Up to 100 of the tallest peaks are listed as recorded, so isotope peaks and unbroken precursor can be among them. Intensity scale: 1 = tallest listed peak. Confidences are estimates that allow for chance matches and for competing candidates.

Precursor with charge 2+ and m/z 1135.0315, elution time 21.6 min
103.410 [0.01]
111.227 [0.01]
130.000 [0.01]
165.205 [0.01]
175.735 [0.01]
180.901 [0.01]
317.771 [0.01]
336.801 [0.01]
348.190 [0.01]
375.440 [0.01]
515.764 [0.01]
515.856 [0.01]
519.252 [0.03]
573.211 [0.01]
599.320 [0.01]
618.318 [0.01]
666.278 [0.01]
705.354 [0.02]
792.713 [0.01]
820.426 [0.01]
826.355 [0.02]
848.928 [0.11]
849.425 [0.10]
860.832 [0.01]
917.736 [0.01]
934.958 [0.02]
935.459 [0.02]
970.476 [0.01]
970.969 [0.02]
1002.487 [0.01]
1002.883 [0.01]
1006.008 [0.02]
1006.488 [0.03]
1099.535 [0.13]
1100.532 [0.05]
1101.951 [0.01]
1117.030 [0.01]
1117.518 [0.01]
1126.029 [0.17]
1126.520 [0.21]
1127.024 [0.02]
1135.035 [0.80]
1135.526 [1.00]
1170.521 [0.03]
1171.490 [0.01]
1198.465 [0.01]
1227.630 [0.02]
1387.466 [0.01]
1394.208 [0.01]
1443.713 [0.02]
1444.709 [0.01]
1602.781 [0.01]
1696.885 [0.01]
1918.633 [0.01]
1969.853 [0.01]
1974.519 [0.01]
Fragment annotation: {"348.190": "y4", "519.252": "y6", "573.211": "b6", "618.318": "y7", "705.354": "y8", "820.426": "y17++", "826.355": "b9", "848.928": "y18++", "849.425": "y18++ isotope", "934.958": "y20++", "935.459": "y20++ isotope", "970.476": "y21++", "970.969": "y21++ isotope", "1002.487": "y11", "1006.008": "y22++", "1099.535": "y12", "1100.532": "y12 isotope", "1126.029": "parent-H2O++", "1126.520": "parent-H2O++ isotope", "1127.024": "parent-H2O++ 2nd isotope", "1135.035": "parent++", "1170.521": "b12", "1227.630": "y13", "1443.713": "y15", "1444.709": "y15 isotope", "1696.885": "y18"}
Proposed peptides: {"EEAAGDGPVSEKPPAESVGNGGSK": "secure, 99%"}
Modifications: none; Formula: C93H149N27O39; Calculated monoisotopic mass: 2268.0506 Da; Error: -0.9 ppm; Precursor neutral mass: 2268.048 Da; Residues whose order the peaks leave open: G5-D6, P8-V9, S10-E11, P14-E16, G19-N20, G21-K24

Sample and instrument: MS2 fragmentation method: HCD. Source: synthetic peptides.